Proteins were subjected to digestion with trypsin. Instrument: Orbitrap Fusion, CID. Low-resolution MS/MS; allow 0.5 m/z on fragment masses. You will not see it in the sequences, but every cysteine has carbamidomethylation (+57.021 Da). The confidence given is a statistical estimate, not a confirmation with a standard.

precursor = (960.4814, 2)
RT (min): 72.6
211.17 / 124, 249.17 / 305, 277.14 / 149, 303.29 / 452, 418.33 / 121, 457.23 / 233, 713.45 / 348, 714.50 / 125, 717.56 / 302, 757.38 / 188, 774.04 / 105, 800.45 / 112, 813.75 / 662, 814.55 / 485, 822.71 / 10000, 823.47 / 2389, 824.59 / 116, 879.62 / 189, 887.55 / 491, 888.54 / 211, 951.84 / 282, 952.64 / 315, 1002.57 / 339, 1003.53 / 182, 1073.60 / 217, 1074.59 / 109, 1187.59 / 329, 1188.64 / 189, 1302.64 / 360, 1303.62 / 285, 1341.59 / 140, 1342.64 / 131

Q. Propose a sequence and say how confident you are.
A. YIPLMDNADSSPVVDKR
Assignment confidence: 99%

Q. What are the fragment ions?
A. 249.17: a2, 277.14: b2, 303.29: y2, 418.33: y3, 713.45: y6, 714.50: y6 isotope, 717.56: y13++, 800.45: y7, 822.71: y15++, 887.55: y8, 888.54: y8 isotope, 1002.57: y9, 1003.53: y9 isotope, 1073.60: y10, 1074.59: y10 isotope, 1187.59: y11, 1188.64: y11 isotope, 1302.64: y12, 1303.62: y12 isotope